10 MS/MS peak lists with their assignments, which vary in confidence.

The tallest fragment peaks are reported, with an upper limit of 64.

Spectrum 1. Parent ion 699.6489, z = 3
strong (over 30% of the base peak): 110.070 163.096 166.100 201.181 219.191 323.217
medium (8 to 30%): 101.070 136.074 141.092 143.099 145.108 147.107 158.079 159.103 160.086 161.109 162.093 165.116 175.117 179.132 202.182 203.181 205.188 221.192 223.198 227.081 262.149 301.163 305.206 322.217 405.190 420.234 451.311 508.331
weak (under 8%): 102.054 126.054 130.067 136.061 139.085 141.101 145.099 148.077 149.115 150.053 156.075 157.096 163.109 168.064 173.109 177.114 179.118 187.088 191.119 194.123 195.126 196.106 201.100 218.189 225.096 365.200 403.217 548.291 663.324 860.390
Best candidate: (itraq8)-DQDSQYEDS(ph)HGK(itraq8), 45%; else (itraq8)-DQDS(ph)QYEDSHGK(itraq8), 25%; else (itraq8)-DQDSQY(ph)EDSHGK(itraq8), 20%
The peaks do not settle the modification site.
Labelled peaks, assuming the first: 451.311 is y1 | 508.331 is y2 | 420.234 is b1 | 548.291 is b2 | 860.390 is b5-H2O | 101.070 is imm Q | 102.054 is imm E | 110.070 is imm H | 136.074 is imm Y | 305.206 is tag ion

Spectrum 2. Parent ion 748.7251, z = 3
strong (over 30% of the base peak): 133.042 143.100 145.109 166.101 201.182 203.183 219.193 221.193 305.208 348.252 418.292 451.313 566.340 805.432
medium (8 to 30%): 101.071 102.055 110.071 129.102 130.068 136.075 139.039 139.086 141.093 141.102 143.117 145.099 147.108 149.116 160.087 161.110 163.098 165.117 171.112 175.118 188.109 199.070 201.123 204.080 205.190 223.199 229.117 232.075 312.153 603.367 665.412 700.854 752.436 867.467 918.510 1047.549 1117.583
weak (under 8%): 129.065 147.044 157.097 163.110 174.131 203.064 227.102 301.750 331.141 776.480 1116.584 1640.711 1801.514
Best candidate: (itraq8)-IGQSDIEC(cam)AVDSVDK(itraq8), 99%
Modified residues: an iTRAQ 8-plex tag on the N-terminus, carbamidomethylation on C8 and an iTRAQ 8-plex tag on K15 | Formula: C80[13C]14H158N24[15N]2O34S | Protein match: LD43819p (Dmel\CG1416, Q9V9Q4)
Labelled peaks: 451.313 is y1 | 566.340 is y2 | 665.412 is y3 | 752.436 is y4 | 867.467 is y5 | 418.292 is b1 | 603.367 is b3 | 805.432 is b5 | 918.510 is b6 | 1047.549 is b7 | 331.141 is internal-C(cam)AV | 101.071 is imm Q | 102.055 is imm E | 133.042 is imm C(cam) | 305.208 is tag ion

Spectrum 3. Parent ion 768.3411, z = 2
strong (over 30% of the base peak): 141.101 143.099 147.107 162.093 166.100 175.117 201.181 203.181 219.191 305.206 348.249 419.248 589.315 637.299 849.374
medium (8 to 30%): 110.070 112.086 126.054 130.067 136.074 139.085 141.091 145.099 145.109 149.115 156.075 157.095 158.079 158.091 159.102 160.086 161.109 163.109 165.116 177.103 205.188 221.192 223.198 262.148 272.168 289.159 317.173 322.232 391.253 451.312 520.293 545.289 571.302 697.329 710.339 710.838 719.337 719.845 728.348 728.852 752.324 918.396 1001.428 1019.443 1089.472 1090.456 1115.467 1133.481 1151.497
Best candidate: (itraq8)-NTS(ph)PDGGNFSR, 99%
Modified residues: an iTRAQ 8-plex tag on the N-terminus and phosphorylation on S3 | Formula: C53[13C]7H95N19[15N]O25P | Protein match: LD23647p (Dmel\CG5787, Q9VK59)
Labelled peaks: 175.117 is y1 | 262.148 is y2 | 637.299 is y6 | 752.324 is y7 | 849.374 is y8 | 419.248 is b1 | 520.293 is b2 | 158.091 is y1-NH3 | 918.396 is y9-H3PO4 | 1019.443 is y10-H3PO4 | 589.315 is b3-H3PO4 | 391.253 is a1 | 112.086 is imm R-NH3

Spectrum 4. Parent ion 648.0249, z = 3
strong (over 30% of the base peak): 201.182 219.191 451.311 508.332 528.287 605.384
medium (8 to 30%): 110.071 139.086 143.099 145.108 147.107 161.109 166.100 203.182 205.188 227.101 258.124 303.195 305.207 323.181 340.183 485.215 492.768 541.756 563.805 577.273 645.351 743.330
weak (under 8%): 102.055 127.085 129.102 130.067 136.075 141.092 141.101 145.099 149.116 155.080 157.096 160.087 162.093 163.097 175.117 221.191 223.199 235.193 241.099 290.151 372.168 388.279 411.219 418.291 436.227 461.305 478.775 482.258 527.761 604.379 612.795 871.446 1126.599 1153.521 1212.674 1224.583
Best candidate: (itraq8)-RS(ph)DPELAAIPGK(itraq8), 99%
Modified residues: an iTRAQ 8-plex tag on the N-terminus, phosphorylation on S2 and an iTRAQ 8-plex tag on K12 | Formula: C68[13C]14H141N22[15N]2O27P
Labelled peaks: 451.311 is y1 | 508.332 is y2 | 605.384 is y3 | 303.195 is y3 2+ | 461.305 is b1 | 743.330 is b3 | 372.168 is b3 2+ | 485.215 is b5 2+ | 541.756 is b6 2+ | 577.273 is b7 2+ | 1224.583 is b8 | 612.795 is b8 2+ | 645.351 is b3-H3PO4 | 323.181 is b3-H3PO4 2+ | 871.446 is b5-H3PO4 | 436.227 is b5-H3PO4 2+ | 492.768 is b6-H3PO4 2+ | 528.287 is b7-H3PO4 2+ | 1126.599 is b8-H3PO4 | 563.805 is b8-H3PO4 2+ | 127.085 is internal-PG-CO | 155.080 is internal-PG | 227.101 is internal-PE | 340.183 is internal-PEL | 411.219 is internal-PELA | 102.055 is imm E | 305.207 is tag ion

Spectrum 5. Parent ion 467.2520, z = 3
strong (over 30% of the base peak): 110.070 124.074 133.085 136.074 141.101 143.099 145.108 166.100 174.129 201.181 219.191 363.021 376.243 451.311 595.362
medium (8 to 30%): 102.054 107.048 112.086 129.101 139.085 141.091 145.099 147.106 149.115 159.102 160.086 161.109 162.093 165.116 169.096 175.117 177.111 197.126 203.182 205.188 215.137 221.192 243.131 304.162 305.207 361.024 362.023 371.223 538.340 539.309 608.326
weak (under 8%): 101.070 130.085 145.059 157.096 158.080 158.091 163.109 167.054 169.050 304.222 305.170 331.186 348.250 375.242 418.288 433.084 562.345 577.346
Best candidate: (itraq8)-AYS(ph)VGSK(itraq8), 99%
Modified residues: an iTRAQ 8-plex tag on the N-terminus, phosphorylation on S3 and an iTRAQ 8-plex tag on K7 | Formula: C45[13C]14H99N14[15N]2O20P | Protein match: Insulin receptor substrate 1 (chico, Q9XTN2)
Labelled peaks: 451.311 is y1 | 538.340 is y2 | 595.362 is y3 | 376.243 is b1 | 539.309 is b2 | 577.346 is y3-H2O | 608.326 is b3-H3PO4 | 348.250 is a1 | 136.074 is imm Y | 305.207 is tag ion

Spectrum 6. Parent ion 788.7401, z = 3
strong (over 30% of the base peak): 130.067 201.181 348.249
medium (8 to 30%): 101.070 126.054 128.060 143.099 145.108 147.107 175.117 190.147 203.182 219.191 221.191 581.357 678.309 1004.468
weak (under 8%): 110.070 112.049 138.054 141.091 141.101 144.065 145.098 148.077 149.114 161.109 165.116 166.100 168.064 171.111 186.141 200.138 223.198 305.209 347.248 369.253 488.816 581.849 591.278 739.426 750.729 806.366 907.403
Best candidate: (itraq8)-K(itraq8)VS(ph)AANTPTQSSSNQR, 80%; else (itraq8)-K(itraq8)VSAANT(ph)PTQSSSNQR, 10%
The peaks do not settle the modification site.
Labelled peaks, assuming the first: 175.117 is y1 | 591.278 is y5 | 678.309 is y6 | 806.366 is y7 | 1004.468 is y9 | 369.253 is b1 2+ | 488.816 is b4-H3PO4 2+ | 581.357 is b6-H3PO4 2+ | 101.070 is imm Q | 305.209 is tag ion

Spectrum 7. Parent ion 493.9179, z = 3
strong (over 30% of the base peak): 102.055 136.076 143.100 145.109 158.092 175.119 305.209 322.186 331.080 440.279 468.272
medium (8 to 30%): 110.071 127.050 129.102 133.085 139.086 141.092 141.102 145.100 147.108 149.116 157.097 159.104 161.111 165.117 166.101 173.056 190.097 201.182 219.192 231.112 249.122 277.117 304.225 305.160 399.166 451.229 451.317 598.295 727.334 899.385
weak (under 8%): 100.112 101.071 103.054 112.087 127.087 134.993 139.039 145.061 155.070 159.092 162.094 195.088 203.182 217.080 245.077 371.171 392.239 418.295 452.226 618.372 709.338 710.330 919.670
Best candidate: (itraq8)-YIGDEFEFR, 99%
Modified residues: an iTRAQ 8-plex tag on the N-terminus | Formula: C62[13C]7H98N15[15N]O20
Labelled peaks: 175.119 is y1 | 322.186 is y2 | 451.229 is y3 | 598.295 is y4 | 727.334 is y5 | 899.385 is y7 | 468.272 is b1 | 158.092 is y1-NH3 | 305.160 is y2-NH3 | 709.338 is y5-H2O | 440.279 is a1 | 102.055 is imm E | 112.087 is imm R-NH3 | 136.076 is imm Y | 305.209 is tag ion

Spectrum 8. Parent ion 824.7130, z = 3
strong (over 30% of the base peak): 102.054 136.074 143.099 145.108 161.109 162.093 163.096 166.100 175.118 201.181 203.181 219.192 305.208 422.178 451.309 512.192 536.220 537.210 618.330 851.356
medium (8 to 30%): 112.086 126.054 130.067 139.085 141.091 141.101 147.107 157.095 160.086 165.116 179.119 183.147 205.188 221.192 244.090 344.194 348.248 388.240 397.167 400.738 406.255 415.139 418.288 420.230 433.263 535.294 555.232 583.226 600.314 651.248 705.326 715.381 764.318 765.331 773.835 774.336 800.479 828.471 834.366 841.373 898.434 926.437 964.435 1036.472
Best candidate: (itraq8)-QGAAYNENEELDEGMENVR, 60%
Labelled peaks: 175.118 is y1 | 705.326 is y6 | 834.366 is y7 | 433.263 is b1 | 773.835 is y13-NH3 2+ | 102.054 is imm E | 112.086 is imm R-NH3 | 136.074 is imm Y | 774.336 is y13-NH3 2+ iso1

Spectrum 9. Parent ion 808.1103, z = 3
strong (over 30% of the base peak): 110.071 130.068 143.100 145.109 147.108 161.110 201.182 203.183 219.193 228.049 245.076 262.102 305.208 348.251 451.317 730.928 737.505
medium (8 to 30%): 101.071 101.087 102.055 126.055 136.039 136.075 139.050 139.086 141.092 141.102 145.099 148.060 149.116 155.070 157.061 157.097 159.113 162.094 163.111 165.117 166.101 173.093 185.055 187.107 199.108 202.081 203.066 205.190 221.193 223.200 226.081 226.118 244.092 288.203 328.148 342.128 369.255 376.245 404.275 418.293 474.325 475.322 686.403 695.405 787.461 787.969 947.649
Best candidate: (itraq8)-K(itraq8)PIPEDTALLNSSSVNE, 90%
Modified residues: an iTRAQ 8-plex tag on the N-terminus and an iTRAQ 8-plex tag on K1 | Formula: C91[13C]14H176N26[15N]2O36 | Protein match: LD36721p (Dmel\CG1275, Q9I7U1)
Labelled peaks: 148.060 is y1 | 262.102 is y2 | 737.505 is b1 | 369.255 is b1 2+ | 947.649 is b3 | 474.325 is b3 2+ | 695.405 is b7 2+ | 730.928 is b8 2+ | 787.461 is b9 2+ | 244.092 is y2-H2O | 245.076 is y2-NH3 | 686.403 is b7-H2O 2+ | 102.055 is imm E | 305.208 is tag ion

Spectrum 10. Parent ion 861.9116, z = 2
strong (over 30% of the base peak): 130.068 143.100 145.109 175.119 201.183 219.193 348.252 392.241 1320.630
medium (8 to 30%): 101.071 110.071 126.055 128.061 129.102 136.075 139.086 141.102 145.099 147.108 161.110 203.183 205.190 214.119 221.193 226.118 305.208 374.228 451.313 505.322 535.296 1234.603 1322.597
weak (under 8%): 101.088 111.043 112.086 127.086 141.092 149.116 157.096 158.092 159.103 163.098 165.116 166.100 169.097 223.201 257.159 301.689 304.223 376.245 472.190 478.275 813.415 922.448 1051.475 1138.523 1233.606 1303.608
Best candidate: (itraq8)-SIS(ph)EC(cam)QVGGFVR, 95%
Modified residues: an iTRAQ 8-plex tag on the N-terminus, phosphorylation on S3 and carbamidomethylation on C5 | Formula: C63[13C]7H116N20[15N]O25PS | Protein match: Vacuolar fusion protein CCZ1 homolog (Ccz1, Q9VZL5)
Labelled peaks: 175.119 is y1 | 478.275 is y4 | 535.296 is y5 | 922.448 is y8 | 1051.475 is y9 | 392.241 is b1 | 505.322 is b2 | 158.092 is y1-NH3 | 257.159 is y2-NH3 | 1233.606 is y11-H3PO4 | 101.071 is imm Q | 112.086 is imm R-NH3 | 305.208 is tag ion

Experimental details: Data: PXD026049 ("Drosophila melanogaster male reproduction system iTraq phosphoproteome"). The material is from Drosophila melanogaster. Sample conditions: material: male reproductive system (testis, accessory gland, ejaculatory duct, ejaculatory bulb); extract: TiO2 phosphopeptide enrichment; mixed conditions: Wolbachia wMel-infected and uninfected males, 3 replicates each. Enzymatic digestion was performed using trypsin. Fragmentation was carried out by HCD, with Q Exactive HF as the instrument.